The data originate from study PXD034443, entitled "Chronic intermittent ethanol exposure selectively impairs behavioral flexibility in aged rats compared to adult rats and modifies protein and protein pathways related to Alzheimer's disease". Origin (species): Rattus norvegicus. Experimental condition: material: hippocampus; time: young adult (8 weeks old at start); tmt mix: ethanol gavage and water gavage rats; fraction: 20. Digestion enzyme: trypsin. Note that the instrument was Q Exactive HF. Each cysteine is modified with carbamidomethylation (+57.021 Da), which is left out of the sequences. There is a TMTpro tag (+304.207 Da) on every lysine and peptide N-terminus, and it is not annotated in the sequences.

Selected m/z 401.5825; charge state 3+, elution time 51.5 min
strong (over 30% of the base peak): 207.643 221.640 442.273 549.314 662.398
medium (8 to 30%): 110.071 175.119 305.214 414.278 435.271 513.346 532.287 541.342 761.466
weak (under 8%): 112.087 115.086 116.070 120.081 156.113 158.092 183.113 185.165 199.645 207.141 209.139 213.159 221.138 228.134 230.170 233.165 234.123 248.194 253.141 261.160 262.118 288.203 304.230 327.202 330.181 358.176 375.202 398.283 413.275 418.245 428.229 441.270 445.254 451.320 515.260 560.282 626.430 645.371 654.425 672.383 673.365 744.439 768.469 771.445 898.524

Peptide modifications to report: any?
None.

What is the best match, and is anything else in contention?
HVLNFLR - secure

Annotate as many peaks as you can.
110.07: Imm-H, 112.09: Imm-R-NH3, 120.08: Imm-F, 158.09: y1-NH3, 175.12: y1, 185.17: int(VL-CO), 213.16: int(VL), 221.64: b1^2, 228.13: int(LN), 233.17: int(FL-CO), 234.12: int(NF-CO), 261.16: int(FL), 262.12: int(NF), 288.20: y2, 305.21: cleaved tag, 327.20: int(VLN), 375.20: int(LNF), 414.28: a1, 418.25: y3-NH3, 435.27: y3, 442.27: b1, 513.35: a2, 532.29: y4-NH3, 541.34: b2, 549.31: y4, 626.43: a3, 645.37: y5-NH3, 654.43: b3, 662.40: y5, 744.44: y6-NH3, 761.47: y6, 768.47: b4

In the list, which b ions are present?
b1, b2, b3 and b4.

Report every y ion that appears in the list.
y1, y2, y3, y4, y5 and y6.